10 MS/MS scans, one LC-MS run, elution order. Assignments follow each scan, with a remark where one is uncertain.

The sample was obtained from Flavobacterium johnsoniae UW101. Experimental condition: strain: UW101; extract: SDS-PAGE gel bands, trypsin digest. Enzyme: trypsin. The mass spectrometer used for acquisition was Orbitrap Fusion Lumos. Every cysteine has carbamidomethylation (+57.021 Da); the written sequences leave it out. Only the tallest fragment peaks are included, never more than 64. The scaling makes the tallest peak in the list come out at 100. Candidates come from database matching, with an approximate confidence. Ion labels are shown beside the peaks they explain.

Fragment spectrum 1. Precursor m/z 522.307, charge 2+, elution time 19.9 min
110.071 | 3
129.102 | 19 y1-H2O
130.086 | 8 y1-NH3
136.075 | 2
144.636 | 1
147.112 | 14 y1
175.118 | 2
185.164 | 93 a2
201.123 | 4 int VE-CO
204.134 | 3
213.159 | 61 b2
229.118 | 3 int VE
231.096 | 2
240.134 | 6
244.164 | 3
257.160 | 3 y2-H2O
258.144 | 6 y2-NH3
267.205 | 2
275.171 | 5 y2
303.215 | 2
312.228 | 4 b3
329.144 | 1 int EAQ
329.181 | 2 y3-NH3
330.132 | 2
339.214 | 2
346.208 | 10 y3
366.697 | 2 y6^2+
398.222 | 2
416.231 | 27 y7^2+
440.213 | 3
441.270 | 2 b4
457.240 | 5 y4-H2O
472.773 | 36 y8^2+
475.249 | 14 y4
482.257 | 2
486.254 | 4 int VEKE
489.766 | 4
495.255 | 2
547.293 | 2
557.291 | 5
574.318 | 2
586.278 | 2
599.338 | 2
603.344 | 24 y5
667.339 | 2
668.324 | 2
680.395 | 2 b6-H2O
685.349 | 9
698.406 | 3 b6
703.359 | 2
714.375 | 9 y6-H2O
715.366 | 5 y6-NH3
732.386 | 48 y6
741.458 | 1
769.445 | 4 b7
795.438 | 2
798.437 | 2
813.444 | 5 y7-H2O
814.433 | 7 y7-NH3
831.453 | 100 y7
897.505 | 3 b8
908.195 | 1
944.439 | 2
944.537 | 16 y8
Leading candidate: VLVEKEAQK
Estimated probability: 0.99
Alternatives: nothing close
PTMs: none | Calculated mass: 1042.6023 Da | Share of listed intensity explained: 87% | Bond coverage: 8 of 8 | Protein: FeS assembly protein SufD (Fjoh_1180, A5FKQ4) | Stretches of unproven order: none

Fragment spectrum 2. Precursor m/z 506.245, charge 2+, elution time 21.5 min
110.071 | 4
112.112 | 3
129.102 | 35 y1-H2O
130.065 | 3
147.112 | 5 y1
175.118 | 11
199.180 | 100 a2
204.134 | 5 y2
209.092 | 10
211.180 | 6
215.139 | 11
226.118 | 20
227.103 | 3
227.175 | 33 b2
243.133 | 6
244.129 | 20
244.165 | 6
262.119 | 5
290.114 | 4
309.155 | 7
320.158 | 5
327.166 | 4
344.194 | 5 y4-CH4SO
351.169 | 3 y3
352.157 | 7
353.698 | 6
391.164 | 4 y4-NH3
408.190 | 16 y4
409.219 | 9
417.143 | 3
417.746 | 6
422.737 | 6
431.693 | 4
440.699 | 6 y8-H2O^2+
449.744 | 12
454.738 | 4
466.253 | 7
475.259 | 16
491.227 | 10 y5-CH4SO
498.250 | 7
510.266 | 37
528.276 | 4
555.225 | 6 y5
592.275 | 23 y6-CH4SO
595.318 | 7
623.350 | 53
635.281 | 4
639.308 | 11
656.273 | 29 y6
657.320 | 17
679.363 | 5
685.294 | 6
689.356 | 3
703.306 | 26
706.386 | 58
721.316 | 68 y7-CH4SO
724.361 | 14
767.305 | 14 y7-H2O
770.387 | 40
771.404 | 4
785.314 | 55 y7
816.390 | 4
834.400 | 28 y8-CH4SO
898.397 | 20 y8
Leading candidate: ILETM(+15.99)GM(+15.99)GK
Estimated probability: 0.99
Alternatives: nothing close
PTMs: oxidation on M5 and oxidation on M7 | Calculated mass: 1010.4777 Da | Share of listed intensity explained: 48% | Bond coverage: 8 of 8 | Protein: Alpha-glycosyltransferase-like protein Glycosyltransferase family 4 (Fjoh_0338, A5FN53) | Stretches of unproven order: none

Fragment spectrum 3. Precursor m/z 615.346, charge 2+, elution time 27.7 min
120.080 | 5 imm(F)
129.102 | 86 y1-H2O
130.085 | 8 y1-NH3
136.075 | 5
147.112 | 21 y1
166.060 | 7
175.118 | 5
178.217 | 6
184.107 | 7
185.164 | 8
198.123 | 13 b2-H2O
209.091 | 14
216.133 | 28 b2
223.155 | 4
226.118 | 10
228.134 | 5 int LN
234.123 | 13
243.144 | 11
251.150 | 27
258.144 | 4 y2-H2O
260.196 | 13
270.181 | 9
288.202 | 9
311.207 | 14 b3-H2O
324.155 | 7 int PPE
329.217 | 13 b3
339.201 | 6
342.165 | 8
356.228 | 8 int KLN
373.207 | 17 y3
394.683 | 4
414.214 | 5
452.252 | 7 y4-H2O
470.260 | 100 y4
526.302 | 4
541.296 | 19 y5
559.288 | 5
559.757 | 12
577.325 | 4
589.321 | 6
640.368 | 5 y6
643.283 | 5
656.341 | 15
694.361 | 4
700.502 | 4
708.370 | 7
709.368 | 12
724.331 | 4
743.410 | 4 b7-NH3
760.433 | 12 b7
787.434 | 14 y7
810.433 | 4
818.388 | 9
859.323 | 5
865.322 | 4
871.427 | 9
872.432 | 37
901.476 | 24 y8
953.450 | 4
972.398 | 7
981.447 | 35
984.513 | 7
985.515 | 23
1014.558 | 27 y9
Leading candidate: SKLNFVAPPEK
Estimated probability: 0.99
Alternatives: nothing close
PTMs: none | Calculated mass: 1228.6816 Da | Share of listed intensity explained: 53% | Bond coverage: 8 of 10 | Protein: Hypothetical lipoprotein (Fjoh_4103, A5FCF2) | Stretches of unproven order: S1-K2, P9-E10
Probable second peptide in the scan: LHYNDVDDLK [z=2] - b2 251.150, y2 260.196, b3 414.214, y5 589.321, b5 643.283, y7 818.388, b8 972.398, y8 981.447

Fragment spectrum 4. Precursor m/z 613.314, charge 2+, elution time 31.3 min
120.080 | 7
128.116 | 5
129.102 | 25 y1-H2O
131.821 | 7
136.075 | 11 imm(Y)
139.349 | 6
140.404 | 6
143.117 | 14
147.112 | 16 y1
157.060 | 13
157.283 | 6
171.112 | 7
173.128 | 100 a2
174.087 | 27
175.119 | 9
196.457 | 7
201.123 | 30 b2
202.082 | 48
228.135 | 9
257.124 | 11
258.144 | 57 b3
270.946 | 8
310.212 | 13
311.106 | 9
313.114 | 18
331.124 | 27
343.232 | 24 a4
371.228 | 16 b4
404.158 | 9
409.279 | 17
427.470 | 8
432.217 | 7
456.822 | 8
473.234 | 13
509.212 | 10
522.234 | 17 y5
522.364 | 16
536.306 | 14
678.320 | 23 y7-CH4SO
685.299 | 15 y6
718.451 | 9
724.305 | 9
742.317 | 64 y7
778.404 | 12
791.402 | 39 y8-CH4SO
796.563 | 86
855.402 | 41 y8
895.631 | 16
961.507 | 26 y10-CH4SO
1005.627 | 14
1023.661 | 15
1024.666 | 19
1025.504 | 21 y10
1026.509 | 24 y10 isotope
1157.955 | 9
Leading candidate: TVGIIGYGNM(+15.99)GK
Estimated probability: 0.99
Alternatives: nothing close
PTMs: oxidation on M10 | Calculated mass: 1224.6173 Da | Share of listed intensity explained: 50% | Bond coverage: 7 of 11 | Protein: D-isomer specific 2-hydroxyacid dehydrogenase, NAD-binding (Fjoh_0839, A5FLN9) | Stretches of unproven order: T1-V2, G8-G11

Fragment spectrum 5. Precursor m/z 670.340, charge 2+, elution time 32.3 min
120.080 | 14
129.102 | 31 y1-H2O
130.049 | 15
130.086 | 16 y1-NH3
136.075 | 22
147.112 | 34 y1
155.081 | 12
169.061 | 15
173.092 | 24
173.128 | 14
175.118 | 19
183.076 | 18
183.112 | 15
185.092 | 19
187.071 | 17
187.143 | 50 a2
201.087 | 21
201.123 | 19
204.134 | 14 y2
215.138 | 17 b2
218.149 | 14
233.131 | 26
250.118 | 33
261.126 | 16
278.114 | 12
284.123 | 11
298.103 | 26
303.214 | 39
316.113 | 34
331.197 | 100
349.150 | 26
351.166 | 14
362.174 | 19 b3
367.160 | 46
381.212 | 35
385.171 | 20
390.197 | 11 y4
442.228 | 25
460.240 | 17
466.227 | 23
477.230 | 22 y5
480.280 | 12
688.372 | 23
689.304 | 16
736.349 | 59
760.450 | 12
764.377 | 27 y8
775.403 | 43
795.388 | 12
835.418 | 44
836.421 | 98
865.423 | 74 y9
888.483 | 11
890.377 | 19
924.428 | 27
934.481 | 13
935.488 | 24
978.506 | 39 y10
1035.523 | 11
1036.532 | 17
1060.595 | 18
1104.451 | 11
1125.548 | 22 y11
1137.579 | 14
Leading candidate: TLM(+15.99)ITSSISGEGK
Estimated probability: 0.99
Alternatives: nothing close
PTMs: oxidation on M3 | Calculated mass: 1338.6701 Da | Share of listed intensity explained: 23% | Bond coverage: 8 of 12 | Protein: non-specific protein-tyrosine kinase (wzc, A5FN22) | Stretches of unproven order: T1-L2, S6-I8, G10-E11
Probable second peptide in the scan: HFQFESNMTLSGAAADKR [z=3] - y1 175.118, y2 303.214, y7 688.372, b5 689.304, y8 775.403, y9 888.483, b7 890.377

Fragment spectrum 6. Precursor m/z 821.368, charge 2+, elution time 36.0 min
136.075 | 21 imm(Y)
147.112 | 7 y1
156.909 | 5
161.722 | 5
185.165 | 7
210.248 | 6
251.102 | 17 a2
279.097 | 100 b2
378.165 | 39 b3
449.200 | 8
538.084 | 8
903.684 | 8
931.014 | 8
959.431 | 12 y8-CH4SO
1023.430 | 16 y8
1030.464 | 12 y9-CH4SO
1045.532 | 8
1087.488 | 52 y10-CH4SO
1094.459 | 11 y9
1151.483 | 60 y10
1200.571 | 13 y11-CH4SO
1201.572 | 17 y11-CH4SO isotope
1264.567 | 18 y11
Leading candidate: YDVLGADDQEM(+15.99)ELK
Estimated probability: 0.90
Alternatives: nothing close
PTMs: oxidation on M11 | Calculated mass: 1640.7240 Da | Share of listed intensity explained: 86% | Bond coverage: 6 of 13 | Protein: Cytochrome c, class I (Fjoh_2538, A5FGW1) | Stretches of unproven order: Y1-D2, D7-L13

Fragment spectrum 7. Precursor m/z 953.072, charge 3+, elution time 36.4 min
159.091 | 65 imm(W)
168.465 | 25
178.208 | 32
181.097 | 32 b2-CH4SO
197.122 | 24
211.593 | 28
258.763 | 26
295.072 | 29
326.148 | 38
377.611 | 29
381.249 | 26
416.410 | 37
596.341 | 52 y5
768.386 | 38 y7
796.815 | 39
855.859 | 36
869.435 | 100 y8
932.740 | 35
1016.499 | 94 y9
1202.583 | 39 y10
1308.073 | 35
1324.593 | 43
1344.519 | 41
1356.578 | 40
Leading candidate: M(+15.99)PYEAM(+15.99)DRGDNIDDWFTGDGYTKK
Estimated probability: 0.60
Alternatives: nothing close

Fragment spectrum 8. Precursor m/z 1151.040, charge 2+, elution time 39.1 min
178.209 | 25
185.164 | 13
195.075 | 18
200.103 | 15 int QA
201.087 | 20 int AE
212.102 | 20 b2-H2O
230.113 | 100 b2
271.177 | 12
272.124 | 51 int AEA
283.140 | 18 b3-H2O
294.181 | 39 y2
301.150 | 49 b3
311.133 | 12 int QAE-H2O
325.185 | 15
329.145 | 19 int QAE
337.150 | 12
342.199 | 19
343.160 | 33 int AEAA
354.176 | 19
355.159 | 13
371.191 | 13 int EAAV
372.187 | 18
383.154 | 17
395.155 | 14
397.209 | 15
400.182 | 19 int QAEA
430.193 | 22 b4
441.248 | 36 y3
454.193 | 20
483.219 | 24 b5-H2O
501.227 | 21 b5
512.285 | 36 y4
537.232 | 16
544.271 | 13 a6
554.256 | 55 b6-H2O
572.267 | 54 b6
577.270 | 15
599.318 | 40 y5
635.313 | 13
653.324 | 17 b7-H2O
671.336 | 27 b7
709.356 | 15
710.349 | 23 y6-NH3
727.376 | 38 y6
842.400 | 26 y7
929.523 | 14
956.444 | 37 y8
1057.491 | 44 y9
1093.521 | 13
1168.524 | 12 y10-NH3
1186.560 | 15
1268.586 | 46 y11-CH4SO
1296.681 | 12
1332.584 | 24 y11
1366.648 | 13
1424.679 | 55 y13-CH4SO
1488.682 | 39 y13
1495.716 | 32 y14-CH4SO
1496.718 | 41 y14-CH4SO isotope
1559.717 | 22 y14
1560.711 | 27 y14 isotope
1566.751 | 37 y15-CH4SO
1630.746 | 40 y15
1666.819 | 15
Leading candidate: TQAEAAVAAGVM(+15.99)QTNDQSAFFK
Estimated probability: 0.99
Alternatives: nothing close
PTMs: oxidation on M12 | Calculated mass: 2300.0743 Da | Share of listed intensity explained: 78% | Bond coverage: 17 of 21 | Protein: RagB/SusD domain protein (Fjoh_2044, A5FI96) | Stretches of unproven order: T1-Q2, G10-V11, M12-Q13, F21-K22

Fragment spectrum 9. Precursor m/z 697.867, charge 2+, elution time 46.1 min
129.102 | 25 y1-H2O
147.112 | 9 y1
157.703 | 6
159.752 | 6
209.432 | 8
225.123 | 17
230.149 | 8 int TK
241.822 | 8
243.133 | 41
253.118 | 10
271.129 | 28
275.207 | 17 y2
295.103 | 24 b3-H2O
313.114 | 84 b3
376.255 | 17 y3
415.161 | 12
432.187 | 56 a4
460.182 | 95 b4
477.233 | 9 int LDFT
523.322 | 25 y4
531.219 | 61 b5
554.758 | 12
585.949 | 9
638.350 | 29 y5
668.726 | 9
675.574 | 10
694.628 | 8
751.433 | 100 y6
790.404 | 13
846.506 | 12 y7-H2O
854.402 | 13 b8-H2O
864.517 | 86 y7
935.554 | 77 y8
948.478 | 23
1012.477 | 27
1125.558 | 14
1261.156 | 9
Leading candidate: (-17.03)-QSNFAILDFTKK
Estimated probability: 0.99
Alternatives: nothing close
PTMs: cyclisation to pyroglutamate on the N-terminus | Calculated mass: 1393.7242 Da | Share of listed intensity explained: 73% | Bond coverage: 9 of 11 | Protein: Phosphoenolpyruvate carboxykinase (ATP) (pckA, A5FK68) | Stretches of unproven order: Q1-N3

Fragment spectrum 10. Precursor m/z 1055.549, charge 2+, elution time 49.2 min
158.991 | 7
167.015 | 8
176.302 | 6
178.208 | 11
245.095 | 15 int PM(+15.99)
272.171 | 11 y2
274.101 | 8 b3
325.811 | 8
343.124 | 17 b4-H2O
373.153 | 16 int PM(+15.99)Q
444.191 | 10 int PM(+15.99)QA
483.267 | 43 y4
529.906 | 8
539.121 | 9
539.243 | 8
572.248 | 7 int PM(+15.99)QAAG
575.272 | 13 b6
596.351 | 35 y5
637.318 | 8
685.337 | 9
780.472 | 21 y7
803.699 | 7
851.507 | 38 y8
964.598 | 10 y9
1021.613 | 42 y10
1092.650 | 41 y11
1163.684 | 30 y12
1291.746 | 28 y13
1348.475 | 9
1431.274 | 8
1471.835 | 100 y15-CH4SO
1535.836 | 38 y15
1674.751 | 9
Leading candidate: DASSLTPM(+15.99)QAAGIAAILPNPR
Estimated probability: 0.99
Alternatives: nothing close
PTMs: oxidation on M8 | Calculated mass: 2109.0888 Da | Share of listed intensity explained: 82% | Bond coverage: 12 of 20 | Protein: Biosynthetic peptidoglycan transglycosylase (mtgA, A5FM95) | Stretches of unproven order: D1-S3, S4-T6, P7-M8, A15-I16, P18-N19, P20-R21